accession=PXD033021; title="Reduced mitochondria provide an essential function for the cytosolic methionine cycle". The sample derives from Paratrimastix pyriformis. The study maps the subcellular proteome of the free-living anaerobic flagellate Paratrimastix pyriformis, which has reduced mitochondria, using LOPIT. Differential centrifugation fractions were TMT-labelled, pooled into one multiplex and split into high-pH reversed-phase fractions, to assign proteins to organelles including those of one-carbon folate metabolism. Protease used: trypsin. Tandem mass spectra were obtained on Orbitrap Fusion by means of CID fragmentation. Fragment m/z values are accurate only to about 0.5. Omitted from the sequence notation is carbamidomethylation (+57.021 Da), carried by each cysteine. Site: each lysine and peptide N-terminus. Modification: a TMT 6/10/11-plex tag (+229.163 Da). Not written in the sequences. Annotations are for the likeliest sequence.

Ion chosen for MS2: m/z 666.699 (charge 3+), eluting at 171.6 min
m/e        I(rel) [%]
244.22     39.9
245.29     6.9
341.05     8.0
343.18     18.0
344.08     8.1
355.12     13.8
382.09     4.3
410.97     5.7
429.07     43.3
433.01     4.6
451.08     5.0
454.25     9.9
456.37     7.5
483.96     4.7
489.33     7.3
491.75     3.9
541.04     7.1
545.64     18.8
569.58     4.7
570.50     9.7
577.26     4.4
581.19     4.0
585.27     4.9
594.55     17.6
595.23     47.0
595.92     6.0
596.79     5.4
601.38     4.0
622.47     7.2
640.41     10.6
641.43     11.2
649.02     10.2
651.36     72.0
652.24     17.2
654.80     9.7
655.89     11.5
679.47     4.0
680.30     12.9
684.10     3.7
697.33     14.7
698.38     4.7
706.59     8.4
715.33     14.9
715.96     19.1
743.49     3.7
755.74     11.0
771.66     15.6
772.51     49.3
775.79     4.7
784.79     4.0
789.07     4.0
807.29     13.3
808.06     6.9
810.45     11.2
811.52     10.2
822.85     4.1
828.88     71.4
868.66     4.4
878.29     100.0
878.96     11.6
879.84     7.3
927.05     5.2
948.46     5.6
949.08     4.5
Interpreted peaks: y2 244.22; y3 343.18; y4 456.37; y6 640.41; y7 697.33; y8 810.45; b5 807.29; b8^2 545.64; b9^2 595.23; b10^2 651.36; b12^2 715.33; b14^2 828.88; b15^2 878.29; b11^2 or y7-17 680.30; y7+i 698.38
Likeliest peptide: M(ox)DDVTPQGVLGAILVPQ [90%]
PTMs: oxidation on M1 | Chemical formula: C85[13C]4H149N20[15N]O28S | Matched intensity: 51% | Organism: Paratrimastix pyriformis | Termini: one end was not made by the enzyme | Stretches of unproven order: M1-T5, P6-G8, P16-Q17